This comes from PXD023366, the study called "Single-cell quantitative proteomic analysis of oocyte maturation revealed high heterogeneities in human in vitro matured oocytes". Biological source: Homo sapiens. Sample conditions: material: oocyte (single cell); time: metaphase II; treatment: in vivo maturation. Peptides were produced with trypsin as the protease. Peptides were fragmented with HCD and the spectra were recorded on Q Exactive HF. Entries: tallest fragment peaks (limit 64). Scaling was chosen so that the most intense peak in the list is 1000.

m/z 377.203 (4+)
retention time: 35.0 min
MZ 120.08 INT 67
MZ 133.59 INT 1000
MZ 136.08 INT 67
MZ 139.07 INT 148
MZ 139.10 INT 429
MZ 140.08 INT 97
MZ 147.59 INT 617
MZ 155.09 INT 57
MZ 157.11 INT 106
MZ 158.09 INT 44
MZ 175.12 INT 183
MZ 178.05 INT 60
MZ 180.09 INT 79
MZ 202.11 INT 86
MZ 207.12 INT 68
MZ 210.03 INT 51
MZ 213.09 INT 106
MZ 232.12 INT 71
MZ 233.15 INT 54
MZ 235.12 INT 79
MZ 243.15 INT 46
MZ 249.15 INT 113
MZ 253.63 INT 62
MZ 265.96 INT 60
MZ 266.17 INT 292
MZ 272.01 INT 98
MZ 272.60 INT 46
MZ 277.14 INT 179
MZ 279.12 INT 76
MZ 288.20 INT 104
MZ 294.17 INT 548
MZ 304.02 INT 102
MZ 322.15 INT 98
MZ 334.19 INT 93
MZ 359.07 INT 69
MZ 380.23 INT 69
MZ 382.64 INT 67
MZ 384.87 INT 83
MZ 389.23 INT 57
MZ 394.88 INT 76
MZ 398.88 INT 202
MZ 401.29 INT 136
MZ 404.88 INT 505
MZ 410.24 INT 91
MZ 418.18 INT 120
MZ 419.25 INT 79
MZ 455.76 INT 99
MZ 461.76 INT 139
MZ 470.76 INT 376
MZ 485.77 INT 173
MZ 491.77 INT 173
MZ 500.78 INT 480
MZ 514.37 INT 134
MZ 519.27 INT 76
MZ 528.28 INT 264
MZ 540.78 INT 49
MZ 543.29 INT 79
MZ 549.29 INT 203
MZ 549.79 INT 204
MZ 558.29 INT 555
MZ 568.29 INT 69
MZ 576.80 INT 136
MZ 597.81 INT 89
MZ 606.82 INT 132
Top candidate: not identified
Observed mass: 1504.783 Da